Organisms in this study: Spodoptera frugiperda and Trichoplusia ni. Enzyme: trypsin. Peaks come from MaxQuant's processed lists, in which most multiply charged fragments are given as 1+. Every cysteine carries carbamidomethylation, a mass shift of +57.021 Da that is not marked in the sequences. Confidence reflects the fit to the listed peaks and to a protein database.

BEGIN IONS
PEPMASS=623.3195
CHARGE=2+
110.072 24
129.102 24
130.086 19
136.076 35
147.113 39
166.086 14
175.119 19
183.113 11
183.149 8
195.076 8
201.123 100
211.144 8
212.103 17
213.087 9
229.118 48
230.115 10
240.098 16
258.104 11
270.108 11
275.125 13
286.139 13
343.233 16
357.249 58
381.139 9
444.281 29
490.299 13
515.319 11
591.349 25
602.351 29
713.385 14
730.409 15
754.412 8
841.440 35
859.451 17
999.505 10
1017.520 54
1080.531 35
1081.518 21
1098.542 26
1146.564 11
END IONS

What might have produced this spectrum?
VEGTEQSASPLK
Confidence: 99%
Lower-ranked matches: none

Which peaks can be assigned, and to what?
- y1, 147.113
- y3, 357.249
- y4, 444.281
- y5, 515.319
- y6, 602.351
- y7, 730.409
- y8, 859.451
- y10, 1017.520
- y11, 1146.564
- b2, 229.118
- b3, 286.139
- y1-H2O, 129.102
- y1-NH3, 130.086
- y7-NH3, 713.385
- y8-H2O, 841.440
- y10-H2O, 999.505
- b11-H2O, 1081.518
- a2, 201.123
- int PL-CO, 183.149
- int PL, 211.144

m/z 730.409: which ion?
Ion y7 is the peak at m/z 730.409: the last 7 residues (QSASPLK), charge 1+.

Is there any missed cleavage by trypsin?
No missed sites.